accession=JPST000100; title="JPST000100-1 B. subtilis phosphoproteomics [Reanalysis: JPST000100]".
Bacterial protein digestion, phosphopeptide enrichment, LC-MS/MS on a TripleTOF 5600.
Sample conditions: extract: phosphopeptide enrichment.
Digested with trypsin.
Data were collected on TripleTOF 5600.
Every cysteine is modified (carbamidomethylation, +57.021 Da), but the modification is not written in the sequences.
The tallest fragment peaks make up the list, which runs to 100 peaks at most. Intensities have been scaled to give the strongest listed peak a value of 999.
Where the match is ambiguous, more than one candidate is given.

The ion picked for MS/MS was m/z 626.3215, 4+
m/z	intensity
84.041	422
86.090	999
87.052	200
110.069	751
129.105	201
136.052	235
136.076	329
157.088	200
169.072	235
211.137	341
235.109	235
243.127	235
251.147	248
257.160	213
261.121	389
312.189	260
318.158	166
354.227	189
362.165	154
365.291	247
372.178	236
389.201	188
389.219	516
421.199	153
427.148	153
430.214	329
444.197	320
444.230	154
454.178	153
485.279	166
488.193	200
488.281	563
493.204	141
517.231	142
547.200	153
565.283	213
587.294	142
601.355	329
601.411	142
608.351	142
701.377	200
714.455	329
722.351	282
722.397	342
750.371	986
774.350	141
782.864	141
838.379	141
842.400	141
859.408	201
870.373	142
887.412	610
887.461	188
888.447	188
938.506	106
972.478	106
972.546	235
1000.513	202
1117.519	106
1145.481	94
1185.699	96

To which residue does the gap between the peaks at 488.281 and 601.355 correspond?
The gap amounts to 113.074; the matching residue is leucine or isoleucine (L/I) at residue mass 113.084.

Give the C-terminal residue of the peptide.
K, lysine.

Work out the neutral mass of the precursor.
Applying (m/z − 1.00728) × 4 yields 2501.257 Da.

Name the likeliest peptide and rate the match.
1) LREMGYHIETSDDQLLIVGGQK (very strong, 99%)

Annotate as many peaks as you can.
Imm-H at 110.069 | y1-H2O at 129.105 | Imm-Y at 136.076 | y4 at 389.219 | y5 at 488.281 | b9^2+ at 565.283 | b5 at 587.294 | y6 at 601.355 | y7 at 714.455 | b6 at 750.371 | b13^2+ at 774.350 | b14^2+ at 838.379 | b7 at 887.412 | b8 at 1000.513

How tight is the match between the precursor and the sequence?
Calculated m/z: 626.3219; error: -0.6 ppm.

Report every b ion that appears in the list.
b5, b6, b7, b8, b9, b13 and b14.

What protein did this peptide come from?
UDP-N-acetylglucosamine 1-carboxyvinyltransferase 2 (murAB, P19670), residues 266 to 287.